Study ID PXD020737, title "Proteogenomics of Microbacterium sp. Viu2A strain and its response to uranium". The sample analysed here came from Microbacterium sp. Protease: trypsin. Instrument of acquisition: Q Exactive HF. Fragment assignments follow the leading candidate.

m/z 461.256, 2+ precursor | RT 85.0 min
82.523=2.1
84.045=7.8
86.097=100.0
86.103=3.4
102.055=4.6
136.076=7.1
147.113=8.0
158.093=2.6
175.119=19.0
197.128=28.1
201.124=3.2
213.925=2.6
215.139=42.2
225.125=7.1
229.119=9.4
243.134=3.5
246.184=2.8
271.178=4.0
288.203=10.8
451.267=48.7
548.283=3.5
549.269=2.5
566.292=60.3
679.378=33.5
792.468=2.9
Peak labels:
imm L/I: 86.097
y(4): 566.292
y(3): 451.267
a(2): 215.139
y(5): 679.378
y(1): 175.119
y(2): 288.203
int. LD: 229.119
imm E-H2O: 84.045
imm Y: 136.076
b(2)-H2O: 225.125
a(1): 102.055
y(2)-NH3: 271.178
y(4)-H2O: 548.283
b(2): 243.134
int. LD-CO: 201.124
y(6): 792.468
y(1)-NH3: 158.093
y(4)-NH3: 549.269
Possible sequences:
#1 ELLDYLR (firm, 99%)
Modifications: none
Chemical formula: C42H68N10O13
Monoisotopic mass: 920.4967 Da
Share of listed intensity explained: 89%
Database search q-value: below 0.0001